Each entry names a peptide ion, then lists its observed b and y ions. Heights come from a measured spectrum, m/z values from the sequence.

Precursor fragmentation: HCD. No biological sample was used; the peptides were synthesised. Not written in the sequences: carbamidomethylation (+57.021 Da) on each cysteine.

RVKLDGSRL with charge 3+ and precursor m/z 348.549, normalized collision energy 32
- mz 132.102 intens 3 [y1]
- mz 192.640 intens 1 [b3(2+)]
- mz 249.182 intens 17 [b4(2+)]
- mz 256.177 intens 24 [b2]
- mz 274.145 intens 1 [y5(2+)]
- mz 288.203 intens 2 [y2]
- mz 306.695 intens 13 [b5(2+)]
- mz 375.235 intens 6 [y3]
- mz 384.272 intens 59 [b3]
- mz 432.257 intens 100 [y4]
- mz 497.356 intens 5 [b4]
- mz 547.283 intens 61 [y5]
- mz 660.367 intens 5 [y6]

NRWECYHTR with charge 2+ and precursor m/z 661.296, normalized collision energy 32
- mz 175.119 intens 100 [y1]
- mz 271.151 intens 34 [b2]
- mz 276.167 intens 29 [y2]
- mz 413.226 intens 24 [y3]
- mz 523.717 intens 14 [b7(2+)]
- mz 574.241 intens 20 [b8(2+)]
- mz 576.289 intens 23 [y4]
- mz 586.273 intens 31 [b4]
- mz 604.275 intens 15 [y8(2+)]
- mz 736.320 intens 62 [y5]
- mz 865.362 intens 52 [y6]
- mz 909.367 intens 33 [b6]
- mz 1046.426 intens 16 [b7]
- mz 1051.441 intens 94 [y7]
- mz 1147.474 intens 16 [b8]

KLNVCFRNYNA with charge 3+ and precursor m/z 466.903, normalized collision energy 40
- mz 204.098 intens 14 [y2]
- mz 242.186 intens 44 [b2]
- mz 356.229 intens 100 [b3]
- mz 455.298 intens 79 [b4]
- mz 459.753 intens 45 [b7(2+)]
- mz 516.774 intens 68 [b8(2+)]
- mz 598.306 intens 22 [b9(2+)]
- mz 655.327 intens 9 [b10(2+)]
- mz 762.397 intens 10 [b6]

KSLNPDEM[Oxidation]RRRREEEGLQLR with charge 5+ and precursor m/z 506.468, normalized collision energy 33
- mz 175.119 intens 89 [y1]
- mz 208.634 intens 4 [y3(2+)]
- mz 216.134 intens 7 [b2]
- mz 288.203 intens 24 [y2]
- mz 329.218 intens 6 [b3]
- mz 415.212 intens 4 [b10(3+)]
- mz 416.262 intens 39 [y3]
- mz 429.237 intens 9 [y10(3+)]
- mz 443.261 intens 8 [b4]
- mz 481.271 intens 25 [y11(3+)]
- mz 487.251 intens 100 [y8(2+)]
- mz 519.279 intens 7 [b12(3+)]
- mz 533.305 intens 15 [y12(3+)]
- mz 565.302 intens 26 [y9(2+)]
- mz 582.316 intens 29 [y13(3+)]
- mz 625.331 intens 37 [y14(3+)]
- mz 643.352 intens 15 [y10(2+)]
- mz 655.341 intens 41 [b6]
- mz 663.673 intens 18 [y15(3+)]
- mz 696.024 intens 86 [y16(3+)]
- mz 705.024 intens 14 [b17(3+)]
- mz 715.410 intens 24 [y6]
- mz 734.038 intens 58 [y17(3+)]

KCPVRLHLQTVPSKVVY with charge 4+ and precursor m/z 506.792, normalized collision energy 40
- mz 182.081 intens 100 [y1]
- mz 281.150 intens 9 [y2]
- mz 289.133 intens 32 [b2]
- mz 297.838 intens 5 [b7(3+)]
- mz 298.176 intens 2 [y5(2+)]
- mz 321.181 intens 2 [b5(2+)]
- mz 335.532 intens 14 [b8(3+)]
- mz 346.703 intens 32 [y6(2+)]
- mz 378.218 intens 22 [b9(3+)]
- mz 386.186 intens 5 [b3]
- mz 411.901 intens 6 [b10(3+)]
- mz 424.243 intens 18 [y11(3+)]
- mz 446.253 intens 81 [b7(2+)]
- mz 446.761 intens 37 [y8(2+)]
- mz 485.254 intens 6 [b4]
- mz 502.795 intens 74 [b8(2+)]
- mz 508.313 intens 9 [y4]
- mz 566.824 intens 55 [b9(2+)]
- mz 567.332 intens 28 [y10(2+)]
- mz 595.345 intens 20 [y5]
- mz 617.348 intens 28 [b10(2+)]
- mz 641.355 intens 4 [b5]
- mz 666.882 intens 6 [b11(2+)]
- mz 692.398 intens 42 [y6]
- mz 692.403 intens 42 [y12(2+)]
- mz 754.439 intens 4 [b6]
- mz 891.498 intens 11 [b7]
- mz 892.514 intens 6 [y8]
- mz 1004.582 intens 8 [b8]

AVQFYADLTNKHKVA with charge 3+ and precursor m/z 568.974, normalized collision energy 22
- mz 171.113 intens 34 [b2]
- mz 189.123 intens 1 [y2]
- mz 227.642 intens 1 [y4(2+)]
- mz 299.171 intens 23 [b3]
- mz 317.218 intens 1 [y3]
- mz 399.235 intens 1 [y7(2+)]
- mz 446.240 intens 4 [b4]
- mz 454.277 intens 2 [y4]
- mz 455.777 intens 4 [y8(2+)]
- mz 513.291 intens 2 [y9(2+)]
- mz 548.809 intens 10 [y10(2+)]
- mz 609.303 intens 1 [b5]
- mz 630.341 intens 24 [y11(2+)]
- mz 703.875 intens 72 [y12(2+)]
- mz 758.899 intens 7 [b13(2+)]
- mz 767.904 intens 100 [y13(2+)]
- mz 808.433 intens 1 [b14(2+)]
- mz 817.438 intens 1 [y14(2+)]
- mz 1096.611 intens 1 [y10]